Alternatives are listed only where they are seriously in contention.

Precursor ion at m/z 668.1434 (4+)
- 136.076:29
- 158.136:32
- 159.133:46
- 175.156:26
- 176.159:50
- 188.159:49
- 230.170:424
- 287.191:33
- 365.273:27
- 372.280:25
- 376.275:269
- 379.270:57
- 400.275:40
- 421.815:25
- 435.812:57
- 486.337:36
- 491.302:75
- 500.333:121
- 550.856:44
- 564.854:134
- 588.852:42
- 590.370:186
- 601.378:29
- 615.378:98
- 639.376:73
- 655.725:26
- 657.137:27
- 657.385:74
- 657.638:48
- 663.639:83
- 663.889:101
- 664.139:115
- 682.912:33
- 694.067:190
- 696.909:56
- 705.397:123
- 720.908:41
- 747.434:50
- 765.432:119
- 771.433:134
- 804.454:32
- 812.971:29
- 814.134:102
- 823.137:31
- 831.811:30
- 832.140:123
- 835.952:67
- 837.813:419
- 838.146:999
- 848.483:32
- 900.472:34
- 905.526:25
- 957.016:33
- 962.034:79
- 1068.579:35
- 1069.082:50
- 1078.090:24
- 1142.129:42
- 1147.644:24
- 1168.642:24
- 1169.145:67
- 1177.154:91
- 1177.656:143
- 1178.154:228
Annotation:
376.275  y1
491.302  y2
590.370  y3
705.397  y4
588.852  y6^2
639.376  y7^2
720.908  y8^2
771.433  y9^2
835.952  y10^2
900.472  y11^2
957.016  y12^2
287.191  b1
400.275  b2
379.270  b3^2
435.812  b4^2
500.333  b5^2
564.854  b6^2
615.378  b7^2
696.909  b8^2
747.434  b9^2
804.454  b10^2
655.725  b11^3
694.067  b12^3
1147.644  b14^2
765.432  b14^3
372.280  a2
663.639  prec-H2O^4
663.889  prec-NH3^4
136.076  imm(Y)
230.170  whole tag
664.139  prec-NH3^4 M+1
Candidate sequences: {"(+229.16)-GLK(+229.16)LEETYTNK(+229.16)DVDK(+229.16)": "almost certain, 99%"}
Modifications: a TMT 6/10/11-plex tag on the N-terminus, a TMT 6/10/11-plex tag on K3, a TMT 6/10/11-plex tag on K11 and a TMT 6/10/11-plex tag on K15
Elemental formula: C108[13C]16H205N23[15N]4O36
Mass error: -0.5 ppm
Share of listed intensity explained: 48%
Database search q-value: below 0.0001
Source protein: Hydroxymethylglutaryl-CoA synthase, mitochondrial (Hmgcs2, P54869)
Observed mass: 2668.544 Da
Order taken from the database: none

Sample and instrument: Sample organism: Mus musculus. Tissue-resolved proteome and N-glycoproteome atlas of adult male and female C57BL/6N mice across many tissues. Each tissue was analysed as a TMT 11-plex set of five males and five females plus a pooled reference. Sample details: strain: C57BL/6N; sex: male and female mixed in TMT set. Proteolysis: trypsin. Precursors were fragmented using HCD; instrument: Orbitrap Exploris 240.